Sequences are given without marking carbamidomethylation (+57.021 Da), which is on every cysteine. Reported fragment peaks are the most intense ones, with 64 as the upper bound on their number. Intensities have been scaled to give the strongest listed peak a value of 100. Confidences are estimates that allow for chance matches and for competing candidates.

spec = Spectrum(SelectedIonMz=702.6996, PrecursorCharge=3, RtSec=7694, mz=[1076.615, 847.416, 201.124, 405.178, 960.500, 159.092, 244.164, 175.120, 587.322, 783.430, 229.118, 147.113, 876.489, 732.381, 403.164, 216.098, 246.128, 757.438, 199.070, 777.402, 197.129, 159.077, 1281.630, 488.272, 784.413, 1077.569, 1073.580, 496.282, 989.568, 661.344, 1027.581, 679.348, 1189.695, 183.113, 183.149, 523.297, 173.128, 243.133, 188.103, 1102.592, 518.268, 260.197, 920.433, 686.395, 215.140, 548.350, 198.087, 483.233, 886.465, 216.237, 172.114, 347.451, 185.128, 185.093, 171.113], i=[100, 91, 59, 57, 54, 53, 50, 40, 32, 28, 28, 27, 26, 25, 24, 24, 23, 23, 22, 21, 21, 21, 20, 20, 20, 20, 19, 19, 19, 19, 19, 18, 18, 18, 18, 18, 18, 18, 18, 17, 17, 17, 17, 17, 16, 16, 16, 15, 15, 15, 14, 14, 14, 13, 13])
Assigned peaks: 147.113 = y1 +K, 260.197 = y2 +I, 661.344 = y6, 732.381 = y7 +A, 847.416 = y8 +D, 960.500 = y9 +I, 1073.580 = y10 +L, 405.178 = b4, 518.268 = b5 +I, 920.433 = b8 +LEC, 185.093 = b2-H2O, 403.164 = int(LEC)
Suggested sequence: TTMAILECILIDASANEIK
Probability correct: 99%
Lower-ranked matches: none
Chemical formula: C90H156N22O31S2
Calculated mass: 2105.0748 Da
Precursor error: +1.0 ppm
Share of listed intensity explained: 27%
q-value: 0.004

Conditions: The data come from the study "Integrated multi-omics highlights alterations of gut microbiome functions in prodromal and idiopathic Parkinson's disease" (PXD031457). Recorded for this sample: organism: human gut metagenome; material: feces. Proteolytic enzyme: trypsin. Instrument = Q Exactive HF.